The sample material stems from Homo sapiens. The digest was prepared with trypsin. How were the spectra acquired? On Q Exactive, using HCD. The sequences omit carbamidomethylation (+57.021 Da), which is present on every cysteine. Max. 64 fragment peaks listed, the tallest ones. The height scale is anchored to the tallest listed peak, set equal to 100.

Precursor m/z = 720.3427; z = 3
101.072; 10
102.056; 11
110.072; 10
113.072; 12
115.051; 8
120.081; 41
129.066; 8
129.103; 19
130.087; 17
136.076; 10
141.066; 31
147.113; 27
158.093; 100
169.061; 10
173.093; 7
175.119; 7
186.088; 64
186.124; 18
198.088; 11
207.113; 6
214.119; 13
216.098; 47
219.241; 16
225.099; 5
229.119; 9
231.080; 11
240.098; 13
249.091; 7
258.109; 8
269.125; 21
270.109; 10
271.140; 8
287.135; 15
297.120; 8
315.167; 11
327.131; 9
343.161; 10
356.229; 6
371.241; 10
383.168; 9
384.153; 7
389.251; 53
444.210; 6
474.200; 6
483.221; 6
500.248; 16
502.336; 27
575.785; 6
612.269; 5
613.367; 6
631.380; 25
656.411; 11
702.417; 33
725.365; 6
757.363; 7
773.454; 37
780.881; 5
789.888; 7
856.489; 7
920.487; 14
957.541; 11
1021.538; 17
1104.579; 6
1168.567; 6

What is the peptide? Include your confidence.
{"NATNVEQSFM(+15.99)TM(+15.99)AAEIK(+114.04)K": "very strong, 99%"}

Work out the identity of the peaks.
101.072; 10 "Q immonium"
102.056; 11 "E immonium"
110.072; 10 "?"
113.072; 12 "?"
115.051; 8 "?"
120.081; 41 "F immonium"
129.066; 8 "?"
129.103; 19 "y1-H2O"
130.087; 17 "y1-NH3"
136.076; 10 "?"
141.066; 31 "?"
147.113; 27 "y1"
158.093; 100 "a2"
169.061; 10 "b2-NH3"
173.093; 7 "internal AT"
175.119; 7 "?"
186.088; 64 "b2"
186.124; 18 "internal NV-CO"
198.088; 11 "internal TN-H2O"
207.113; 6 "?"
214.119; 13 "internal NV"
216.098; 47 "internal TN"
219.241; 16 "?"
225.099; 5 "?"
229.119; 9 "internal VE"
231.080; 11 "internal M(+15.99)T-H2O"
240.098; 13 "internal EQ-H2O"
249.091; 7 "internal M(+15.99)T"
258.109; 8 "internal EQ"
269.125; 21 "b3-H2O"
270.109; 10 "b3-NH3"
271.140; 8 "?"
287.135; 15 "b3"
297.120; 8 "?"
315.167; 11 "internal TNV"
327.131; 9 "?"
343.161; 10 "internal NVE"
356.229; 6 "internal IK(+114.04)"
371.241; 10 "y2-H2O"
383.168; 9 "b4-H2O"
384.153; 7 "b4-NH3"
389.251; 53 "y2"
444.210; 6 "internal TNVE"
474.200; 6 "?"
483.221; 6 "b5-NH3"
500.248; 16 "b5"
502.336; 27 "y3"
575.785; 6 "y9-H2O^2"
612.269; 5 "b6-NH3"
613.367; 6 "y4-H2O"
631.380; 25 "y4"
656.411; 11 "?"
702.417; 33 "y5"
725.365; 6 "?"
757.363; 7 "y12-NH3^2"
773.454; 37 "y6"
780.881; 5 "?"
789.888; 7 "?"
856.489; 7 "y7-CH4SO"
920.487; 14 "y7"
957.541; 11 "y8-CH4SO"
1021.538; 17 "y8"
1104.579; 6 "y9-CH4SO"
1168.567; 6 "y9"

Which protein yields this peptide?
Ras-related protein Rab-1A (RAB1A, P62820), residues 157 to 174.

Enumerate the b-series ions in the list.
b2, b3 and b5.

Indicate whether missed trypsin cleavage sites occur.
No, none.

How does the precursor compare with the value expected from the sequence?
Expected m/z 720.3418; deviation +1.3 ppm.